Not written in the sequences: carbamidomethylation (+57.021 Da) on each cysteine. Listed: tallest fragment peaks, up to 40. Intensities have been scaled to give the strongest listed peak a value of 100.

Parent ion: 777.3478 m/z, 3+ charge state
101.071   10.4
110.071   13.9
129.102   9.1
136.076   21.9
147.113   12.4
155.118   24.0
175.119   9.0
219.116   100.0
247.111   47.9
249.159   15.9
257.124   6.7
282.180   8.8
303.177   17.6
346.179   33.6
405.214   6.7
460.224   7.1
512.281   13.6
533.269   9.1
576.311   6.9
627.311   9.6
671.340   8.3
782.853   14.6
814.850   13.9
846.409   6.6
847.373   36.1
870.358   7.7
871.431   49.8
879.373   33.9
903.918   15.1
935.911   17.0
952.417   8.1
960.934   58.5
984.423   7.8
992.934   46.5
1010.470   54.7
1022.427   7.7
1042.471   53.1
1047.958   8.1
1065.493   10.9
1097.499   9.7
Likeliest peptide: M[Oxidation]VVNIEM[Oxidation]NFTASDREEEQR
Posterior probability: 0.90
Alternative assignments: none
Mods: oxidation on M1 and oxidation on M7
Molecular formula: C94H152N28O37S2
Calculated mass: 2329.0315 Da
Precursor mass error: -4.2 ppm
Explained intensity: 69%
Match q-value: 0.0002
Measured neutral mass: 2329.022 Da
Matched peaks:
219.116,a2
960.934,y16-64^2
1010.470,y17-64^2
1042.471,y17^2
247.111,b2
992.934,y16^2
847.373,y14-64^2
879.373,y14^2
346.179,b3
303.177,y2
935.911,y15^2
903.918,y15-64^2
782.853,y13-64^2
814.850,y13^2
101.071,immonium Q
175.119,y1
282.180,b3-64
984.423,y16-17^2
460.224,b4
846.409,y6

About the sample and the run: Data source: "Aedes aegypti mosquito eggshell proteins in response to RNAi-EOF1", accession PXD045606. Species: Aedes aegypti aegypti. The sample: material: eggshell from mature ovarian follicles; extract: 6 M guanidine hydrochloride extraction, gel band; time: 4 days after blood meal. Proteins were cut into peptides with trypsin. Acquired on Q Exactive Plus.